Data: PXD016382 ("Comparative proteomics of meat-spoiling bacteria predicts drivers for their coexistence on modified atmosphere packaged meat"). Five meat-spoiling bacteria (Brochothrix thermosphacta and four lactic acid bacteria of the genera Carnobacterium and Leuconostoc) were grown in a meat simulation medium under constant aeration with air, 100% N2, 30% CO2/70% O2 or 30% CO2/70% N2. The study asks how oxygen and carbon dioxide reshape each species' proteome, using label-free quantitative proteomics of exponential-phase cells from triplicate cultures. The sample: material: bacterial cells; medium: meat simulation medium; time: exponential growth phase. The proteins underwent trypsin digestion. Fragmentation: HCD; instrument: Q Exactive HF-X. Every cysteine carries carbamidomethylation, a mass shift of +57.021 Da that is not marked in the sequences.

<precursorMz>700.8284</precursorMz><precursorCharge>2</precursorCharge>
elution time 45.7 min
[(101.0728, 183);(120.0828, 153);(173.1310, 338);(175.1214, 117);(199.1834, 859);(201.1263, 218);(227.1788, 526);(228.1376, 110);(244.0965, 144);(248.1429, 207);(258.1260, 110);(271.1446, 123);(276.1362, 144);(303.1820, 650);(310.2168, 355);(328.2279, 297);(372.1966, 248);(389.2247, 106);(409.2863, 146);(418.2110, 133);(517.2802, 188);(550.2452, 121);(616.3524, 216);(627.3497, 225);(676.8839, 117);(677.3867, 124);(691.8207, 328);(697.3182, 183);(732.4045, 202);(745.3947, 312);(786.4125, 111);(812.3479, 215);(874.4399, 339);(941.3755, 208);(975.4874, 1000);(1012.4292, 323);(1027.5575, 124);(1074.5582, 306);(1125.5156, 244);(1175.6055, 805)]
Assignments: y1 (175.12) | y2 (303.18) | y4 (550.25) | y5 (697.32) | y6 (812.35) | y8 (1012.43) | y9 (1125.52) | b2 (276.14) | b3 (389.22) | b2-H2O (258.13) | b3-NH3 (372.20) | a1 (101.07) | a2 (248.14) | prec-H2O²⁺ (691.82) | imm. F (120.08)
Candidate: QFLAEDFSCQR (prob. 99%)
Formula: C60H89N17O20S
Calculated mass: 1399.6190 Da
Precursor mass error: +16.6 ppm
Source protein: Anaerobic ribonucleoside-triphosphate reductase-activating protein (nrdG, A0A1D2LJR9)
Taxon: Brochothrix thermosphacta
Precursor neutral mass: 1399.642 Da
Order taken from the database: Q1-F2, A4-E5, S8-C9